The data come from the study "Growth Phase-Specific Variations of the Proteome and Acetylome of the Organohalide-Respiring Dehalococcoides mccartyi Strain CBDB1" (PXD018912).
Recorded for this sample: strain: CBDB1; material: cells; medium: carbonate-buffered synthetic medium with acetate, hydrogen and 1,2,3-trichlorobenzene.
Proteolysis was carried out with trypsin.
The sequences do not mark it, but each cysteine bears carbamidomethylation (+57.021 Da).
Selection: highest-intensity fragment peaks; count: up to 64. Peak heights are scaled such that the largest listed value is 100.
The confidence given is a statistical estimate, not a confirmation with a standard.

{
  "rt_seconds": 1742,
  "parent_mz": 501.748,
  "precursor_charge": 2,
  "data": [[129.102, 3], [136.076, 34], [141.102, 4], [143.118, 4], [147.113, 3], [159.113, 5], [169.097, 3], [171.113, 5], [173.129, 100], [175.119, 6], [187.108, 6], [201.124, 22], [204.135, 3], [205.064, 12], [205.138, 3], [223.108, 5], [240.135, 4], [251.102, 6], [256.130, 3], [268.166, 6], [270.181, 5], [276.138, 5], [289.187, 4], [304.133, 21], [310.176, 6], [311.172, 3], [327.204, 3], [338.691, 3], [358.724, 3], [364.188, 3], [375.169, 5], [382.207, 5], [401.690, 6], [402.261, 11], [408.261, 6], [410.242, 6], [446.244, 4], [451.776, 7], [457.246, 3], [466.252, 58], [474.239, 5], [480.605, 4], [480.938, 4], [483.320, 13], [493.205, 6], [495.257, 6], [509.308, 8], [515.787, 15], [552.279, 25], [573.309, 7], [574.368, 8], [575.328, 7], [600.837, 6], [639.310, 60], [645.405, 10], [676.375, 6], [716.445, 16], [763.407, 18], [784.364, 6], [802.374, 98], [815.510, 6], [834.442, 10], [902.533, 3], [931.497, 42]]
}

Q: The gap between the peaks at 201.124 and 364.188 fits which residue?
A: The gap equals 163.064 and corresponds to tyrosine (Y), which has a residue mass of 163.063.

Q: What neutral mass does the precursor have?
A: From (m/z − 1.00728) × 2 we get 1001.481 Da.

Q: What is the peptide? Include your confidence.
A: SLYSGGQYK
Estimated confidence: 0.99

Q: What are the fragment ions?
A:
ion	m/z
y1	147.113
y2	310.176
y4	495.257
y5	552.279
y6	639.310
y7	802.374
y7++	401.690
b2	201.124
b3	364.188
y1-H2O	129.102
y7-H2O	784.364
a2	173.129
YS-CO internal	223.108
YS internal	251.102
imm Y	136.076

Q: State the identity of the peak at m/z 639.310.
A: m/z 639.310 is due to y6, that is, the last 6 residues (SGGQYK), charge 1+.

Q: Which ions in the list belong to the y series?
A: y1, y2, y4, y5, y6 and y7.

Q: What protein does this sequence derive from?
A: Arginine--tRNA ligase (argS, Q3ZYF0), residues 266 to 274.

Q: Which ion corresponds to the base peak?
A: The peak at m/z 173.129 is assigned to a2, which represents the first 2 residues (SL), charge 1+, minus CO.